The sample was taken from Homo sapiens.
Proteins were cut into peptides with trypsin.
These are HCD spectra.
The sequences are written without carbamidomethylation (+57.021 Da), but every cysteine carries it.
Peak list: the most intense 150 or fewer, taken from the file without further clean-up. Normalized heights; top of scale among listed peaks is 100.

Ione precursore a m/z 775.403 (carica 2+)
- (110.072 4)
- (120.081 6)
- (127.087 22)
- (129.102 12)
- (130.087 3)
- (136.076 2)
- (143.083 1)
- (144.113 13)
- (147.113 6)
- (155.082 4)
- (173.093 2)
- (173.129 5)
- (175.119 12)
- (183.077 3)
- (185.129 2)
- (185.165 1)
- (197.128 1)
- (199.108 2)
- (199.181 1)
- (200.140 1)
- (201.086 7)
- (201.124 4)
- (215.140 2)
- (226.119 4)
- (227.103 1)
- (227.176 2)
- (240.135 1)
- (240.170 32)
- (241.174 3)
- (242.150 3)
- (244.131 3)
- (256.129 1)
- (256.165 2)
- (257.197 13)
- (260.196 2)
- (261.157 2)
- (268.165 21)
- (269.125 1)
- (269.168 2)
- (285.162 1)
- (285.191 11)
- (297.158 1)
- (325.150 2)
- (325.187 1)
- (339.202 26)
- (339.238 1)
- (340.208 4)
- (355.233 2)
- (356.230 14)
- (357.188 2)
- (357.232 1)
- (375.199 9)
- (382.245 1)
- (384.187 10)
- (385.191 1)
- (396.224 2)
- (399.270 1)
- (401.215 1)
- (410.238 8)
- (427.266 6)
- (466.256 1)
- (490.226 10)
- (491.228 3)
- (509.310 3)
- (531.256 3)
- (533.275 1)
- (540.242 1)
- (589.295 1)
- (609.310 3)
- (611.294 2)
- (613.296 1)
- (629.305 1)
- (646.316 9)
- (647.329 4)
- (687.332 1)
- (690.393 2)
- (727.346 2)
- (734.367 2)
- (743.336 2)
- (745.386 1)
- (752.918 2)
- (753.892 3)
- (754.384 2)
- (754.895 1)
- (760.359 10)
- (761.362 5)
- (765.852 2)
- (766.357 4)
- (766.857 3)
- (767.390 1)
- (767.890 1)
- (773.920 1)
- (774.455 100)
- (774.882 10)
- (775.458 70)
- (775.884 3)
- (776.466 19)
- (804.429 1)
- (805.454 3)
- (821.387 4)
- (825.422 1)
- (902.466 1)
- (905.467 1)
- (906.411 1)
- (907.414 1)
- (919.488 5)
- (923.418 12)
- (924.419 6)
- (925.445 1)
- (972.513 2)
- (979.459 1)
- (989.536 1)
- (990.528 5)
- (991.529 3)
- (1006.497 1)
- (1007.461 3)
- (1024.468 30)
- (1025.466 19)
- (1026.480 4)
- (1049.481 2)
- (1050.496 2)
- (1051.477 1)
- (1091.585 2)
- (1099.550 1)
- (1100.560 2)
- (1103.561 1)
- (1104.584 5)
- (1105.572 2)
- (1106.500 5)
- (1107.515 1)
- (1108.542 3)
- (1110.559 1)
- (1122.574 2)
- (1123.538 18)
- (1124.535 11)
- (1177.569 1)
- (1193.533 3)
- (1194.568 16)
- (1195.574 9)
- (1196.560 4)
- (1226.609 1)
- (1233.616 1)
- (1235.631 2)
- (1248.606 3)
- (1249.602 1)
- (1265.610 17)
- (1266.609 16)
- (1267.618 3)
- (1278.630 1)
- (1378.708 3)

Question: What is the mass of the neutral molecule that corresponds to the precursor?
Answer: 1548.791 Da = 2 × (m/z − 1.00728).

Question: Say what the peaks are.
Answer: y1 +K (147.113), y2 +N (261.157), y3 +N (375.199), y4 +D (490.226), y5 +V (589.295), y6 +G (646.316), y7 +N (760.359), y8 +Y (923.418), y9 +T (1024.468), y10 +V (1123.538), y11 +A (1194.568), y12 +A (1265.610), y13 +L (1378.708), b2 +[Carbamyl]-KL (285.191), b3 +A (356.230), b4 +A (427.266), y1-H2O (129.102), y1-NH3 (130.087), y2-NH3 (244.131), y3-H2O (357.188), y7-NH3 (743.336), b2-NH3 (268.165), b3-NH3 (339.202), b4-NH3 (410.238), b5-NH3 (509.310), a1 (144.113), a2 (257.197), a4 (399.270), AA internal (143.083), VT-CO internal (173.129), LA internal (185.129), VT internal (201.124), AAV internal (242.150), LAA internal (256.165), LAAV internal (355.233), imm(Y) (136.076), b2-NH3 iso1 (269.168), b3-NH3 iso1 (340.208), b3 iso1 (357.232), y4 iso1 (491.228), y7 iso1 (761.362), y8 iso1 (924.419), y9 iso1 (1025.466), y10 iso1 (1124.535), y11 iso1 (1195.574), y12 iso1 (1266.609), y12 iso2 (1267.618)

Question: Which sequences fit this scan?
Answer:
  [Carbamyl]-KLAAVTYNGVDNNK 99%

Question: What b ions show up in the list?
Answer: b2, b3 and b4.

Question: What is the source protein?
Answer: Septin-7 (SEPTIN7, Q16181), residues 313 to 326.

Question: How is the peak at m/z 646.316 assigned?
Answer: The ion observed at m/z 646.316 is y6. It represents the last 6 residues (GVDNNK), charge 1+.